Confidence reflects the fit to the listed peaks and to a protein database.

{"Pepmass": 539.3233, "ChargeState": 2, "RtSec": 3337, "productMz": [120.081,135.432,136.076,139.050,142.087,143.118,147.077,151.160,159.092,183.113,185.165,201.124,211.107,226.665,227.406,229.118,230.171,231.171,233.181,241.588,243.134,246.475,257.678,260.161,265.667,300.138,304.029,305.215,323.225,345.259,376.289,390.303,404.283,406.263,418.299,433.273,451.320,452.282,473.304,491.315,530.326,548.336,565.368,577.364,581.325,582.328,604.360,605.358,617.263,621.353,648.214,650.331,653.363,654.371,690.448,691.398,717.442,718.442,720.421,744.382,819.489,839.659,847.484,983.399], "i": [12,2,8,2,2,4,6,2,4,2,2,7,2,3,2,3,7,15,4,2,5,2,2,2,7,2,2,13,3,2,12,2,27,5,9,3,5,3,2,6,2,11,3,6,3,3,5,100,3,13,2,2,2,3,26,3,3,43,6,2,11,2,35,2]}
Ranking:
  [TMTpro]-VSGGLEVL [0.98]
Modifications: a TMTpro tag on the N-terminus | Molecular formula: C42[13C]7H85N9[15N]2O15 | Monoisotopic mass: 1076.6402 Da | Mass error: -7.6 ppm | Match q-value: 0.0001 | Neutral mass: 1076.632 Da | Peptide ends: one end was not made by the enzyme | Residues whose order the peaks leave open: V7-L8
Matched peaks:
m/z 201.124: EV-CO internal
m/z 211.107: EV-H2O internal
m/z 229.118: EV internal
m/z 231.171: y2
m/z 243.134: LE internal
m/z 305.215: intact tag
m/z 376.289: a1
m/z 404.283: b1
m/z 491.315: b2
m/z 548.336: b3
m/z 577.364: a4
m/z 605.358: b4
m/z 690.448: a5
m/z 718.442: b5
m/z 819.489: a6
m/z 847.484: b6

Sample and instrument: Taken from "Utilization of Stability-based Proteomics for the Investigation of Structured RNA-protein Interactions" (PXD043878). The sample analysed here came from Homo sapiens. Conditions of this sample: strain: LNCaP; material: nuclear lysate. The protease used was trypsin. MS2 spectra: HCD, acquired on Orbitrap Exploris 480.